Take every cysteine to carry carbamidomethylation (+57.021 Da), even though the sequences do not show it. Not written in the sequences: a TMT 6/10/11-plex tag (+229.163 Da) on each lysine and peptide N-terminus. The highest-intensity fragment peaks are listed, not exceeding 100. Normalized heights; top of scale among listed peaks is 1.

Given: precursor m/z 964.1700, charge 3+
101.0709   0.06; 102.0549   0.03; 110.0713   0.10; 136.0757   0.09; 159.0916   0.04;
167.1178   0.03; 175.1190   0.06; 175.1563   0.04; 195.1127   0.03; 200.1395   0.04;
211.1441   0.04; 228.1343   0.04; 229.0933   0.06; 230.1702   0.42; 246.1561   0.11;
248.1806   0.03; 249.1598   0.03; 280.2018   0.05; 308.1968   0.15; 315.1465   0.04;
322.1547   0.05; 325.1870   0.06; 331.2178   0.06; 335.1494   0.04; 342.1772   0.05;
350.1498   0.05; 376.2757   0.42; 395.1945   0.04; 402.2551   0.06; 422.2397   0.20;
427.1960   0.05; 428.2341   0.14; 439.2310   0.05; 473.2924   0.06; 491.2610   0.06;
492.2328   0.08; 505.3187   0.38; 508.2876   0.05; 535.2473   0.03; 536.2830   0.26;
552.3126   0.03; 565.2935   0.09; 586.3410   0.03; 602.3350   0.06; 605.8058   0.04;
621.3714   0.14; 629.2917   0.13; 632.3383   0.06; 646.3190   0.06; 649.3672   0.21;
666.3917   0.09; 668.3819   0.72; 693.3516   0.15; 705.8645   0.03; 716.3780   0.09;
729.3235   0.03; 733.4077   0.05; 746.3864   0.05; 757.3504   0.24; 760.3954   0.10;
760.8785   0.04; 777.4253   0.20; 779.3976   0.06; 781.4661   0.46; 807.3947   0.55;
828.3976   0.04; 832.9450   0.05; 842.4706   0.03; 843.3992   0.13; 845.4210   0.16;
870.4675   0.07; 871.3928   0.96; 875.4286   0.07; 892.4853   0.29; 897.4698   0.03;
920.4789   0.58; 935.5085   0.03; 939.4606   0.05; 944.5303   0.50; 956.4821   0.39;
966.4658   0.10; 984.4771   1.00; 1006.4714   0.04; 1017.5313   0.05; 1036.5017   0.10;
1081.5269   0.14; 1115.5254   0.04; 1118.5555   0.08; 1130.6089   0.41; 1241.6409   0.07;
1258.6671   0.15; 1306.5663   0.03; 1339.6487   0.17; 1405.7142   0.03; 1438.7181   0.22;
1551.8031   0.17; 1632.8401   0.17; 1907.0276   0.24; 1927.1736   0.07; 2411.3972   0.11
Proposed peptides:
  M[+15.9949]DHQNIPPLNNLQWYIYEK (almost certain, 99%)
PTMs: oxidation on M1
Chemical formula: C127[13C]8H202N30[15N]2O36S
Theoretical neutral mass: 2889.4889 Da
Share of listed intensity explained: 74%
Cleavages seen: 14 of 18
Source protein: Gastrokine-2 (GKN2, Q86XP6)
Protein positions: 86-104
Precursor neutral mass: 2889.488 Da
Residues whose order the peaks leave open: M1-D2, P8-N10, N11-L12
Ions assigned:
imm. Q: 101.07
imm. E: 102.05
imm. H: 110.07
imm. Y: 136.08
imm. W: 159.09
int(PP-CO): 167.12
int(PP): 195.11
int(NI-CO): 200.14
int(IP): 211.14
int(NI): 228.13
int(NN): 229.09
cleaved tag: 230.17
int(IPP): 308.20
b3 2+: 315.15
int(WY-CO): 322.15
int(NIP): 325.19
int(LNN): 342.18
int(WY): 350.15
y1: 376.28
int(NIPP): 422.24
b5-H2O 2+: 427.20
b2-CH4SO: 428.23
int(PLNN): 439.23
b2: 492.23
y2: 505.32
int(PPLNN): 536.28
int(PLNNL): 552.31
b3-CH4SO: 565.29
b3: 629.29
int(PPLNNL): 649.37
y3: 668.38
b4-CH4SO: 693.35
b4: 757.35
y4: 781.47
b5-CH4SO: 807.39
a5: 843.40
b5: 871.39
b6-CH4SO: 920.48
y5: 944.53
a6: 956.48
b6-H2O: 966.47
b6: 984.48
b7-CH4SO: 1017.53
b7: 1081.53
y6: 1130.61
y7-NH3: 1241.64
y7: 1258.67
b10: 1405.71
b12: 1632.84
y13: 1907.03

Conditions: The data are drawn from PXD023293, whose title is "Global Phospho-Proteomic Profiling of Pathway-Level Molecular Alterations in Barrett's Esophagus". The origin of the sample is Homo sapiens. The sample: material: esophageal biopsy; multiplexed: Barrett's esophagus, paired adjacent normal and non-Barrett's control biopsies. Protease for the digest: trypsin. Spectra were acquired on Q Exactive HF-X. Processing: isotope clusters collapsed and converted to charge 1; other peaks left as measured.